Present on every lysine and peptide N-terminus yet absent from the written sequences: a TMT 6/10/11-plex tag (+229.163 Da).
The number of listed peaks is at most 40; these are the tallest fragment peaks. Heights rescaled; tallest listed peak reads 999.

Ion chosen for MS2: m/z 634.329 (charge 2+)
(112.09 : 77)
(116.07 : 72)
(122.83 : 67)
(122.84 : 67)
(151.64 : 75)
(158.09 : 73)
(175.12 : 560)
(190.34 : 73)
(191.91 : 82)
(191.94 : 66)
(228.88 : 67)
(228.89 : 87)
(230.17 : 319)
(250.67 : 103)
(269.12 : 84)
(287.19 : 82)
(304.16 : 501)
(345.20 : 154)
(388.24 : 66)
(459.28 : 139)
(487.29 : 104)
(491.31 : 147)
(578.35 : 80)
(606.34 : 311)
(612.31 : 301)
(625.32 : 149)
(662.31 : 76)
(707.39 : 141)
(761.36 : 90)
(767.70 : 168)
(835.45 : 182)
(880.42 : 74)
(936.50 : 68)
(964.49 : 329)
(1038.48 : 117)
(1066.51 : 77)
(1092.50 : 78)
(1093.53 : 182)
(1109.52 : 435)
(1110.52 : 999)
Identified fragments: 175.12: y1 +R, 304.16: y2 +E, 662.31: y5 +TQE, 880.42: y7 +AF, 287.19: b1 +G, 388.24: b2 +T, 459.28: b3 +A, 606.34: b4 +F, 707.39: b5 +T, 835.45: b6 +Q, 964.49: b7 +E, 1093.53: b8 +E, 158.09: y1-NH3, 578.35: a4, 936.50: a7, 625.32: prec-H2O++, 112.09: imm R-NH3, 230.17: cleaved tag
Best match: GTAFTQEER, 99%
Intensity explained: 49% | Bond coverage: 8 of 8

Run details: Sample organism: Lacticaseibacillus rhamnosus. Protease for the digest: trypsin. Fragmentation: HCD.